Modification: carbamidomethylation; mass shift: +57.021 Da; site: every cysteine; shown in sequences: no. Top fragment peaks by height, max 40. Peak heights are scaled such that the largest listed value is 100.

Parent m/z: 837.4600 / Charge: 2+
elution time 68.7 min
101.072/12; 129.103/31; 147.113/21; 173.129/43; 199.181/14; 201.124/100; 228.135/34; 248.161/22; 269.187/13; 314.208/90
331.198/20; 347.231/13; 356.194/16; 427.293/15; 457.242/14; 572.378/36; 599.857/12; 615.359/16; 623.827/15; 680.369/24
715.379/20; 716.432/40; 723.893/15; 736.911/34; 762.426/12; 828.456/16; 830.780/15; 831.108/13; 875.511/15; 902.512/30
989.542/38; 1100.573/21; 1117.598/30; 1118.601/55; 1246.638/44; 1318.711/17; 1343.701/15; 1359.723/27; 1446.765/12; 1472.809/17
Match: TVIIEQSWGSPKVTK via the M+1 peak [good]
Molecular formula: C76H125N19O23 | Monoisotopic mass: 1671.9196 Da | Cleavages seen: 11 of 14 | Species: Homo sapiens | Observed mass: 1672.905 Da (M+1 peak) | Residues the ladder does not order: T1-V2, G9-S10, P11-K12
Peak annotations:
101.072/12 (Q immonium); 129.103/31 (y1-H2O+); 147.113/21 (y1+); 173.129/43 (a2+); 199.181/14 (n/a); 201.124/100 (b2+); 228.135/34 (n/a); 248.161/22 (y2+); 269.187/13 (n/a); 314.208/90 (b3+)
331.198/20 (n/a); 347.231/13 (y3+); 356.194/16 (n/a); 427.293/15 (b4+); 457.242/14 (n/a); 572.378/36 (y5+); 599.857/12 (n/a); 615.359/16 (n/a); 623.827/15 (y11++); 680.369/24 (y12++)
715.379/20 (n/a); 716.432/40 (y7+); 723.893/15 (n/a); 736.911/34 (y13++); 762.426/12 (n/a); 828.456/16 (p-NH3++); 830.780/15 (n/a); 831.108/13 (n/a); 875.511/15 (n/a); 902.512/30 (y8+)
989.542/38 (y9+); 1100.573/21 (y10-NH3+); 1117.598/30 (y10+); 1118.601/55 (y10+ 13C); 1246.638/44 (y11+); 1318.711/17 (n/a); 1343.701/15 (n/a); 1359.723/27 (y12+); 1446.765/12 (n/a); 1472.809/17 (y13+)

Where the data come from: The specimen is from Homo sapiens. Digest: trypsin. Precursor fragmentation: HCD.